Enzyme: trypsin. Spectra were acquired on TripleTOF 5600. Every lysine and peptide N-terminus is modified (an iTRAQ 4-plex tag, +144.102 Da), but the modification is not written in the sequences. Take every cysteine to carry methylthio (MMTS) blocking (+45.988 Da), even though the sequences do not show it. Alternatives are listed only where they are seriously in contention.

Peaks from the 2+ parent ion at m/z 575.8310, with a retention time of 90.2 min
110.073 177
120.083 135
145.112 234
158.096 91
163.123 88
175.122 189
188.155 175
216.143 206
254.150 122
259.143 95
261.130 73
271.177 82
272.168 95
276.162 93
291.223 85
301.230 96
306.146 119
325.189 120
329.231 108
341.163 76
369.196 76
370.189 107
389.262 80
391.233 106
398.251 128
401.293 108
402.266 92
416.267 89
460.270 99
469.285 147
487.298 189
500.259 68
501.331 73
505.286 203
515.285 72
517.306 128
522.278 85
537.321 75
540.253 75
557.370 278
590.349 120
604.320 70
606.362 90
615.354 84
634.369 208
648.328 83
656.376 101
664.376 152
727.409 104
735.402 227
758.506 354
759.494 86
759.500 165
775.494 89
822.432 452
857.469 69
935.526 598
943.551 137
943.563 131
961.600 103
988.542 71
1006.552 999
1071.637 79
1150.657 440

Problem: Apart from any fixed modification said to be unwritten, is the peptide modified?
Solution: No.

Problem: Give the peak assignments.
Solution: {"y1 +R": 175.122, "y2 +T": 276.162, "y4 +LQ": 517.306, "y5 +F": 664.376, "y6 +A": 735.402, "y7 +S": 822.432, "y8 +L": 935.526, "b1 +A": 216.143, "b2 +L": 329.231, "b3 +S": 416.267, "b4 +A": 487.298, "b5 +F": 634.369, "y2-NH3": 259.143, "b3-H2O": 398.251, "b4-H2O": 469.285, "a1": 188.155, "a2": 301.230, "parent": 1150.657, "SAF internal": 306.146, "imm(F)": 120.083}

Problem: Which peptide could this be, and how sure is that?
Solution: ALSAFLQTR
Reliability: confident, 99%

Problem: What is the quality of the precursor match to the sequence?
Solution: -13.3 ppm, based on a calculated m/z of 575.8387.

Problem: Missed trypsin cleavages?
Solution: None present.

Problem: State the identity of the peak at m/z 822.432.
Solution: The ion observed at m/z 822.432 is y7. It represents the last 7 residues (SAFLQTR), charge 1+.

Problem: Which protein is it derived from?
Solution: Helix-turn-helix domain-containing protein (DN052_13505, A0A2W1K1C6), residues 25 to 33.